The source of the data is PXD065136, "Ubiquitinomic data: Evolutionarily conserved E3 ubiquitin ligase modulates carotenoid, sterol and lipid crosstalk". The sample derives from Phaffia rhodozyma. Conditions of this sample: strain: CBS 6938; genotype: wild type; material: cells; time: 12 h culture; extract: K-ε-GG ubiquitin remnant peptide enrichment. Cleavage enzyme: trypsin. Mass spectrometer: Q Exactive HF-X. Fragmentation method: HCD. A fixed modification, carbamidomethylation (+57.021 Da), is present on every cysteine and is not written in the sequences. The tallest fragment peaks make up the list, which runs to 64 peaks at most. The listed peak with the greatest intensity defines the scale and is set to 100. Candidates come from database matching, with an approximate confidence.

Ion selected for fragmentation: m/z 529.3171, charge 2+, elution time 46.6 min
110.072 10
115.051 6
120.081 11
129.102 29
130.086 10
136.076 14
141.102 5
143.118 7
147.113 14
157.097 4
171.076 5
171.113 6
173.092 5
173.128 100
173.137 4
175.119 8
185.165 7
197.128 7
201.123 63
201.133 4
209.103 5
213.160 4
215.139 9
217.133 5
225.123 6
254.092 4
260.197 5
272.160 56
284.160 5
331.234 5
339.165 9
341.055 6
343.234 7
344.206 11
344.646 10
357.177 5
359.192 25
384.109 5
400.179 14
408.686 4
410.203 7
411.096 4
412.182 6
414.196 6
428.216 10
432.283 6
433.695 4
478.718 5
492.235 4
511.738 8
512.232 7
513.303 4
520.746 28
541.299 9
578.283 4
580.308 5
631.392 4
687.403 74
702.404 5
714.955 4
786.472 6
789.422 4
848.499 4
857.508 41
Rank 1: TVAVPSATAIK (99%)
Mods: none
Taxon: Phaffia rhodozyma
Ion assignments:
110.072 10 unassigned
115.051 6 unassigned
120.081 11 unassigned
129.102 29 y(1)-H2O
130.086 10 y(1)-NH3
136.076 14 unassigned
141.102 5 unassigned
143.118 7 internal-VA-CO
147.113 14 y(1)
157.097 4 unassigned
171.076 5 unassigned
171.113 6 internal-VA
173.092 5 internal-AT
173.128 100 a(2)
173.137 4 unassigned
175.119 8 unassigned
185.165 7 unassigned
197.128 7 internal-VP
201.123 63 b(2)
201.133 4 unassigned
209.103 5 unassigned
213.160 4 unassigned
215.139 9 unassigned
217.133 5 unassigned
225.123 6 unassigned
254.092 4 unassigned
260.197 5 y(2)
272.160 56 b(3)
284.160 5 internal-VPS
331.234 5 y(3)
339.165 9 unassigned
341.055 6 unassigned
343.234 7 unassigned
344.206 11 y(7) 2+
344.646 10 unassigned
357.177 5 internal-PSAT
359.192 25 unassigned
384.109 5 unassigned
400.179 14 unassigned
408.686 4 unassigned
410.203 7 unassigned
411.096 4 unassigned
412.182 6 unassigned
414.196 6 unassigned
428.216 10 internal-PSATA
432.283 6 y(4)
433.695 4 unassigned
478.718 5 unassigned
492.235 4 unassigned
511.738 8 unassigned
512.232 7 unassigned
513.303 4 unassigned
520.746 28 unassigned
541.299 9 internal-PSATAI
578.283 4 unassigned
580.308 5 unassigned
631.392 4 unassigned
687.403 74 y(7)
702.404 5 unassigned
714.955 4 unassigned
786.472 6 y(8)
789.422 4 unassigned
848.499 4 unassigned
857.508 41 y(9)